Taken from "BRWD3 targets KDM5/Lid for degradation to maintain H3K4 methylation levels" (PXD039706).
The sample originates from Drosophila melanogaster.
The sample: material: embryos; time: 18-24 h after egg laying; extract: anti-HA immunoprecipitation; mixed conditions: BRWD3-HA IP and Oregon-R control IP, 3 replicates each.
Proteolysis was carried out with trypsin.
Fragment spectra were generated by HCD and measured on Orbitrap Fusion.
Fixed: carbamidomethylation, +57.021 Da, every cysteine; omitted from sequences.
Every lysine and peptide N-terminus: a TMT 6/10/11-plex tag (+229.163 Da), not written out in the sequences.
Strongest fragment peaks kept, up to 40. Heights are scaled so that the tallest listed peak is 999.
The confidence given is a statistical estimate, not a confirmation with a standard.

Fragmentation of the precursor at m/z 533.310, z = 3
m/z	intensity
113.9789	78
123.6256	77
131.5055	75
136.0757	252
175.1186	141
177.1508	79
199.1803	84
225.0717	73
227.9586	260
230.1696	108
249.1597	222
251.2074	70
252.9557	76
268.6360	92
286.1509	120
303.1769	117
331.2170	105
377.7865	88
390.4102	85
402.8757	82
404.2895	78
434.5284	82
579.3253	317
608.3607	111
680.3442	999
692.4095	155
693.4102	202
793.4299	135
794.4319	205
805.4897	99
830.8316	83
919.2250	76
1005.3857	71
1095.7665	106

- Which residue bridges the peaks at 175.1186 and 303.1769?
  The peaks are 128.0583 apart, matching glutamine (Q) with residue mass 128.0586.

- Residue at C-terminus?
  Arginine (R).

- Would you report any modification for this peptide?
  No, none to report.

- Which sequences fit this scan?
  #1 TFSDILLYIQR | 99%

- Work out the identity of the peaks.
  680.3442 (b4), 579.3253 (y4), 136.0757 (Imm-Y), 692.4095 (y5), 175.1186 (y1), 793.4299 (b5), 286.1509 (y2-NH3), 303.1769 (y2), 230.1696 (intact tag), 331.2170 (b1), 805.4897 (y6)

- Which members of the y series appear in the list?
  y1, y2, y4, y5 and y6.